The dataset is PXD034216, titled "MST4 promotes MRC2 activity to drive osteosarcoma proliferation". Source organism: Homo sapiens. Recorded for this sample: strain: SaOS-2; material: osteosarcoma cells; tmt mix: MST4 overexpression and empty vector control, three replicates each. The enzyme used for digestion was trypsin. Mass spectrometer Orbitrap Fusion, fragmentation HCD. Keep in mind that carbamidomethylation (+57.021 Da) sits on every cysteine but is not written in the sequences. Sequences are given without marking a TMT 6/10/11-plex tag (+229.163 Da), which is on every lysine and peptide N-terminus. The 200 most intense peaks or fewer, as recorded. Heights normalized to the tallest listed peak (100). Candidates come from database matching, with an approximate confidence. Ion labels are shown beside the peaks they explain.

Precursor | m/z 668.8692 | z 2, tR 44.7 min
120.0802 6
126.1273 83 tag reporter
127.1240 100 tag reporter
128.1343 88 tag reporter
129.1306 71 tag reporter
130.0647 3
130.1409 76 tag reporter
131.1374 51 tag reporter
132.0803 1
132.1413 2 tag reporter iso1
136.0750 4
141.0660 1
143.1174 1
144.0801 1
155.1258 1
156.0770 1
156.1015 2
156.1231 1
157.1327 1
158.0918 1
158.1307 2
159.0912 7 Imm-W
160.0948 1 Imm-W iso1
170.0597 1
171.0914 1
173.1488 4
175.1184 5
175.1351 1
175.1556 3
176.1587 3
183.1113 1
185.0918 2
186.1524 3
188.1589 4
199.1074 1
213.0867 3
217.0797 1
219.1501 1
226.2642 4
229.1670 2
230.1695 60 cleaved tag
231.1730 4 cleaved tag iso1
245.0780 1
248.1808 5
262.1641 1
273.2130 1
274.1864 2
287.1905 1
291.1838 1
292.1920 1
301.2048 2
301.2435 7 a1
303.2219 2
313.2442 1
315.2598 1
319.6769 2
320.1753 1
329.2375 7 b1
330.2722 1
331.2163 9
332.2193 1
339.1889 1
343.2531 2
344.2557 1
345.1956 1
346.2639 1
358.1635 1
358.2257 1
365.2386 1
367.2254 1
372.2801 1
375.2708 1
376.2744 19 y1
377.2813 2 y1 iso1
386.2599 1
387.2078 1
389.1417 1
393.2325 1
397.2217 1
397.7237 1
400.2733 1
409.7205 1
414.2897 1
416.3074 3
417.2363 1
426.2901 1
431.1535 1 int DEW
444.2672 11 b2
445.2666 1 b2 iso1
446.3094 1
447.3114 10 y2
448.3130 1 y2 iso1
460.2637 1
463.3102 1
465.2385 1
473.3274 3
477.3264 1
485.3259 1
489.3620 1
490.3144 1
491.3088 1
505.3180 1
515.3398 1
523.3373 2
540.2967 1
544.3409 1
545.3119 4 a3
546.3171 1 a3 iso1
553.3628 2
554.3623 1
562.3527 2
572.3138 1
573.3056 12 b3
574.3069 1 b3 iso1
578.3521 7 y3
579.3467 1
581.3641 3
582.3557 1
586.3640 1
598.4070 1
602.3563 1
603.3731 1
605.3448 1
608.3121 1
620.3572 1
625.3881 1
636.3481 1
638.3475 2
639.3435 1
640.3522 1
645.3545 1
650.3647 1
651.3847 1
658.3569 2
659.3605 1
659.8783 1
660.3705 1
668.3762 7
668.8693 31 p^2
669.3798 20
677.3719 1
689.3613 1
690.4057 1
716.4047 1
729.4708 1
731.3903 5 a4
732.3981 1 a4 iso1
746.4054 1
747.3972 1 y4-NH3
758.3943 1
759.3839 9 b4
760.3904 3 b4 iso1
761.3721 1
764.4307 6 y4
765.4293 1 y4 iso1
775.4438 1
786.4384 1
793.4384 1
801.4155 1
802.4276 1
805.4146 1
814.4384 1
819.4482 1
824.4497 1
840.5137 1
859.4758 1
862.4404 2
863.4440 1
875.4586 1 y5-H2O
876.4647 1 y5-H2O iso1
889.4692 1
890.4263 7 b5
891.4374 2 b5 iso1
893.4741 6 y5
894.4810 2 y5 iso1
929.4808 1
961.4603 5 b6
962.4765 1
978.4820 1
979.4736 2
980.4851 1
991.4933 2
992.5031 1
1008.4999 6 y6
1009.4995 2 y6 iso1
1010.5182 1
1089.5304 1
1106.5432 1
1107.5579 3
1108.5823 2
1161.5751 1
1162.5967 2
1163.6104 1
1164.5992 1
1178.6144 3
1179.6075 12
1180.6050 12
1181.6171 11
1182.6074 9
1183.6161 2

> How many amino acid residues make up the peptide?
A total of 7 residues.

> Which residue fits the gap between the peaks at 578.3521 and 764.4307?
The match is tryptophan (W): gap 186.0786, residue mass 186.0793.

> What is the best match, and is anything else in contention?
#1 VDEWMAK | 0.99

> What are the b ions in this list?
b1, b2, b3, b4, b5 and b6.